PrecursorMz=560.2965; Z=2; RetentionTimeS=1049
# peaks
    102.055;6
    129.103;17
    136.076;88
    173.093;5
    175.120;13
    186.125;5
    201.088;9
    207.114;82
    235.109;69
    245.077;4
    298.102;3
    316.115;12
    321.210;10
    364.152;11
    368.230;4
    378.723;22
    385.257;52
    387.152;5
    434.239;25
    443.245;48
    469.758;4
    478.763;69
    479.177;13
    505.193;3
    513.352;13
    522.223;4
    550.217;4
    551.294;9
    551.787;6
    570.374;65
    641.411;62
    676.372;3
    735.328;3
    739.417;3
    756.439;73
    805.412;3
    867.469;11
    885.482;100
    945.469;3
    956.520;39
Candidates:
#1 YAEDAGKPLR, 0.99
Calculated monoisotopic mass: 1118.5720 Da
Precursor error: +5.7 ppm
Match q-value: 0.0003
Source protein: NADH:ubiquinone oxidoreductase (C3Y92_00840, A0A4V0YQC9)
Residues: 538-547
Peptide ends: one end was not made by the enzyme
Order taken from the database: P8-L9
Annotated peaks: imm. E = 102.055 | imm. Y = 136.076 | internal-AE-CO = 173.093 | y1+ = 175.120 | internal-GK = 186.125 | internal-AE = 201.088 | a2+ = 207.114 | b2+ = 235.109 | internal-ED = 245.077 | internal-AED-H2O = 298.102 | internal-AED = 316.115 | y6++ = 321.210 | b3+ = 364.152 | y3-NH3+ = 368.230 | y7++ = 378.723 | y3+ = 385.257 | internal-AEDA = 387.152 | y8-H2O++ = 434.239 | y8++ = 443.245 | y9-H2O++ = 469.758 | y9++ = 478.763 | b4+ = 479.177 | y4+ = 513.352 | a5+ = 522.223 | b5+ = 550.217 | prec-H2O++ = 551.294 | prec-NH3++ = 551.787 | y5+ = 570.374 | y6+ = 641.411 | b7+ = 735.328 | y7-NH3+ = 739.417 | y7+ = 756.439 | y8-H2O+ = 867.469 | y8+ = 885.482 | b9+ = 945.469 | y9+ = 956.520

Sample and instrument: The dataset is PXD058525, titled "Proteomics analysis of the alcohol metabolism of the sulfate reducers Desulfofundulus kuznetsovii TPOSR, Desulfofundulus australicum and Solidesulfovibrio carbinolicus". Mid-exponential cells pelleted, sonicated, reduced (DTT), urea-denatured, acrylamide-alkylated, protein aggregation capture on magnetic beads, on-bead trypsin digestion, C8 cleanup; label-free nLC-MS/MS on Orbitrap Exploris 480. Recorded for this sample: material: cells; genotype: wild type; treatment: electron donor: methanol; dose: 20 mM; medium: sulfate basal medium with cobalt and vitamin B12; time: mid-exponential phase. The protease here was trypsin. The spectra come from Orbitrap Exploris 480, and fragmentation was by HCD.